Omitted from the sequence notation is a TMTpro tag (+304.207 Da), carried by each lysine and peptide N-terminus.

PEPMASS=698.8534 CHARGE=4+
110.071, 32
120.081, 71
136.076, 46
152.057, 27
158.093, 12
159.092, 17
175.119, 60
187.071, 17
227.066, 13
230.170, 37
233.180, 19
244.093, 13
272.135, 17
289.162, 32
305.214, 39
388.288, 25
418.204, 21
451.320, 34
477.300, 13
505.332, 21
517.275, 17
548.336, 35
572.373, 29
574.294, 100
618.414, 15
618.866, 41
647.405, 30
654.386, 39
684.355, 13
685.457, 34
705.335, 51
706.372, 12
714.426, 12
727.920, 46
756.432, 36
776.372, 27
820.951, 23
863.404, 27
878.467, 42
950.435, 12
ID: TVLAIRYDAFGEDSSSAMGVENR
P(correct): 0.99
PTMs: only the fixed ones; Elemental formula: C113[13C]7H191N31[15N]2O41S; Calculated mass: 2791.3771 Da; Precursor error: +2.6 ppm; Intensity explained: 68%; Backbone bonds with an ion: 17 of 22; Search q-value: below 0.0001; Source protein: Nucleolar protein 58 (NOP58, Q9Y2X3); Organism: Homo sapiens; Order not shown by the fragments: T1-V2, A4-D8
What each peak is: Imm-F = 120.081; Imm-Y = 136.076; y1-NH3 = 158.093; y1 = 175.119; internal-DA = 187.071; internal-EN = 244.093; y2-NH3 = 272.135; y2 = 289.162; intact tag = 305.214; y3 = 418.204; b2 = 505.332; y4 = 517.275; y5 = 574.294; b3 = 618.414; b8^2 = 618.866; b9^2 = 654.386; y6 = 705.335; b10^2 = 727.920; b11^2 = 756.432; y7 = 776.372; b12^2 = 820.951; y8 = 863.404; b13^2 = 878.467; y9 = 950.435

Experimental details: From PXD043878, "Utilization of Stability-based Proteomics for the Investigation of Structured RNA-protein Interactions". Source organism: Homo sapiens. Sample conditions: strain: LNCaP; material: nuclear lysate. Digestion enzyme: trypsin. Mass spectrometer: Orbitrap Exploris 480. Fragmentation method: HCD.